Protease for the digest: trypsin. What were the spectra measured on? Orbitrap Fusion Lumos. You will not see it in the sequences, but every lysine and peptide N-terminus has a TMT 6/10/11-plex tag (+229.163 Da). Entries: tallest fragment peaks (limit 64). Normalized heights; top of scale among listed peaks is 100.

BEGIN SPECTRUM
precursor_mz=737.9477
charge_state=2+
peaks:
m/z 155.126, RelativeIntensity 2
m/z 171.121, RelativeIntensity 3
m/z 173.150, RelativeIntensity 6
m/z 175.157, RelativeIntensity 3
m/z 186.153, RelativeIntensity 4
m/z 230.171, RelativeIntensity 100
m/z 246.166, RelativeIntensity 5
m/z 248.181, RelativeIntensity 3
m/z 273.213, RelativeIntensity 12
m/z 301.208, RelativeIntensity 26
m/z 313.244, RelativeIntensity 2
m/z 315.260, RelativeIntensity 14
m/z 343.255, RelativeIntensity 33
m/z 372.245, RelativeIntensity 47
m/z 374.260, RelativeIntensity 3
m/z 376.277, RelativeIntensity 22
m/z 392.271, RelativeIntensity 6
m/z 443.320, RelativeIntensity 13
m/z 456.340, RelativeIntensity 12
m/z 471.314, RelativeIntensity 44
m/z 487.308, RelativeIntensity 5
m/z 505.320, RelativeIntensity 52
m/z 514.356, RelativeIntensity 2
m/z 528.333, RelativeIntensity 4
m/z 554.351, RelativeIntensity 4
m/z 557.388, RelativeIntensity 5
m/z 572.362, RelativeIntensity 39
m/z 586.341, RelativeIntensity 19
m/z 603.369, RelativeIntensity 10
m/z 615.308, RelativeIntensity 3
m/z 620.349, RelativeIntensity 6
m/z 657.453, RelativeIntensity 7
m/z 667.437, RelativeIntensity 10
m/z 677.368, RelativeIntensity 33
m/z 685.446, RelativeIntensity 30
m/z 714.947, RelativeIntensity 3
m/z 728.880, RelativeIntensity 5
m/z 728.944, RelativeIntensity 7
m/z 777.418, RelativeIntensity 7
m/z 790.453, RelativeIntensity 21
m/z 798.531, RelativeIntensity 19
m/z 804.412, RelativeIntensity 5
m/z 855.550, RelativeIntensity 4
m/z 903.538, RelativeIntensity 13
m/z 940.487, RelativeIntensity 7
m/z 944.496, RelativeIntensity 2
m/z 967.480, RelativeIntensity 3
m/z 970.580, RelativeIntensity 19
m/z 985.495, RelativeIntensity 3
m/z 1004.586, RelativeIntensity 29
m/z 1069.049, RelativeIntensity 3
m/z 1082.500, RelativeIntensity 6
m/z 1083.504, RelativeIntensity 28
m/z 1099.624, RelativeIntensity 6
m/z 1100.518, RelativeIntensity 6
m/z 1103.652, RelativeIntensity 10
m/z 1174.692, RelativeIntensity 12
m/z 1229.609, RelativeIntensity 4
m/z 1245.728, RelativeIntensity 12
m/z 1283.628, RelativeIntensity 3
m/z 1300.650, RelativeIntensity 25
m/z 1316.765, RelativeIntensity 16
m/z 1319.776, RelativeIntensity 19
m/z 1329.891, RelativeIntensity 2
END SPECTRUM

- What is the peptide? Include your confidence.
  - AAVTLLGDEK - secure, 99%

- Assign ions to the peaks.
  230.17 intact tag | 505.32 y_2+ | 372.25 b_2+ | 471.31 b_3+ | 572.36 b_4+ | 677.37 y_4+ | 685.45 b_5+ | 1004.59 y_7+ | 301.21 b_1+ | 376.28 y_1+ | 790.45 y_5+ | 970.58 b_8+ | 798.53 b_6+ | 903.54 y_6+ | 443.32 a_3+ | 273.21 a_1+ | 1174.69 y_9+ | 1103.65 y_8+ | 667.44 b_5-H2O+ | 728.94 precursor-H2O++ | 657.45 a_5+ | 1099.62 b_9+ | 620.35 y_3+ | 487.31 y_2-H2O+ | 554.35 b_4-H2O+ | 855.55 b_7+

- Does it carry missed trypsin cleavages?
  It has none.

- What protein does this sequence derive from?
  Receptor expression-enhancing protein 5 (REEP5, A0A8P0TR99), residues 595 to 604 (not unique: other genes encoding it, 2).

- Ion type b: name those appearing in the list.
  b1, b2, b3, b4, b5, b6, b7, b8 and b9.

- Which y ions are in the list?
  y1, y2, y3, y4, y5, y6, y7, y8 and y9.